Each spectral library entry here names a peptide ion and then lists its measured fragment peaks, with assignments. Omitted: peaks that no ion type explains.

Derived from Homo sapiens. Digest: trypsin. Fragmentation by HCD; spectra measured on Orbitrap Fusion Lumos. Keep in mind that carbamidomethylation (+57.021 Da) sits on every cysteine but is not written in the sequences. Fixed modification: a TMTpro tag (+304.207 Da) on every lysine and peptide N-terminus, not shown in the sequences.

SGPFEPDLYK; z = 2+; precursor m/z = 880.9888
1. 305.214/45 tag ion
2. 326.170/4 PDL internal
3. 364.251/7 a1
4. 392.246/44 b1
5. 431.192/3 GPFE internal
6. 449.267/27 b2
7. 451.319/100 y1
8. 614.382/31 y2
9. 665.392/15 a4
10. 693.387/23 b4
11. 727.465/41 y3
12. 794.435/17 a5
13. 822.429/82 b5
14. 825.458/6 y4-NH3
15. 842.491/4 y4
16. 872.482/31 precursor-NH3^2+
17. 939.544/84 y5
18. 1034.507/36 b7
19. 1035.510/40 b7 isotope
20. 1068.585/9 y6
21. 1147.591/12 b8
22. 1294.689/15 y8-H2O
23. 1310.657/7 b9
24. 1369.721/6 y9
Conf.: 99%

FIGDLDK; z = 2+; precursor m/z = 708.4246
1. 120.080/6 Imm-F
2. 305.214/34 tag ion
3. 424.287/20 a1
4. 451.319/100 y1
5. 452.282/73 b1
6. 537.371/8 a2
7. 565.366/56 b2
8. 566.345/15 y2
9. 622.388/7 b3
10. 679.430/45 y3
11. 699.418/9 precursor-H2O^2+
12. 737.414/64 b4
13. 794.456/9 y4
14. 850.498/15 b5
15. 851.478/42 y5
16. 964.561/45 y6
17. 965.525/59 b6
Conf.: 99%

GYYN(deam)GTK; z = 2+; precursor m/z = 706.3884
1. 136.075/1 Imm-Y
2. 305.214/14 tag ion
3. 334.240/2 a1
4. 362.235/15 b1
5. 451.319/22 y1
6. 497.304/9 a2
7. 525.298/26 b2
8. 552.367/8 y2
9. 591.380/3 y3-H2O
10. 609.388/100 y3
11. 660.366/13 a3
12. 688.362/33 b3
13. 697.385/6 precursor-H2O^2+
14. 724.415/43 y4
15. 803.388/82 b4
16. 860.409/7 b5
17. 869.467/2 y5-H2O
18. 887.477/15 y5
19. 933.465/2 a6
20. 961.457/7 b6
21. 1050.541/6 y6
Conf.: 99%

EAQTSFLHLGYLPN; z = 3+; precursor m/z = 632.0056
1. 110.071/19 Imm-H
2. 120.081/12 Imm-F
3. 136.076/7 Imm-Y
4. 212.103/4 y2-H2O
5. 213.087/17 y2-NH3
6. 230.113/100 y2
7. 305.214/5 tag ion
8. 326.171/21 y3-NH3
9. 434.256/7 b1
10. 471.234/4 HLGY internal
11. 505.293/5 b2
12. 609.824/55 b8^2+
13. 666.367/30 b9^2+
14. 685.872/4 b10-H2O^2+
15. 694.877/76 b10^2+
16. 734.398/3 b4
17. 776.408/38 b11^2+
18. 803.420/6 b5-H2O
19. 821.431/5 b5
20. 832.950/8 b12^2+
21. 833.451/9 b12^2+ isotope
22. 950.487/4 b6-H2O
23. 968.498/17 b6
24. 1081.581/41 b7
Conf.: 99%

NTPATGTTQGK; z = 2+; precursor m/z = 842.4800
1. 270.145/3 TPA internal
2. 305.214/18 tag ion
3. 391.262/8 a1
4. 419.257/48 b1
5. 451.320/22 y1
6. 492.310/19 a2
7. 498.787/5 y7^2+
8. 502.294/6 b2-H2O
9. 508.341/41 y2
10. 520.305/69 b2
11. 619.374/5 y3-NH3
12. 636.399/16 y3
13. 660.398/9 a4
14. 688.394/28 b4
15. 737.446/23 y4
16. 789.441/19 b5
17. 833.474/30 precursor-H2O^2+
18. 838.496/6 y5
19. 846.464/14 b6
20. 895.515/34 y6
21. 947.510/17 b7
22. 996.563/27 y7
23. 1048.556/10 b8
24. 1067.602/9 y8
25. 1146.640/7 y9-H2O
26. 1148.620/5 a9
27. 1164.652/100 y9
28. 1176.616/19 b9
29. 1233.639/5 b10
30. 1247.694/6 y10-H2O
31. 1265.701/21 y10
Conf.: 99%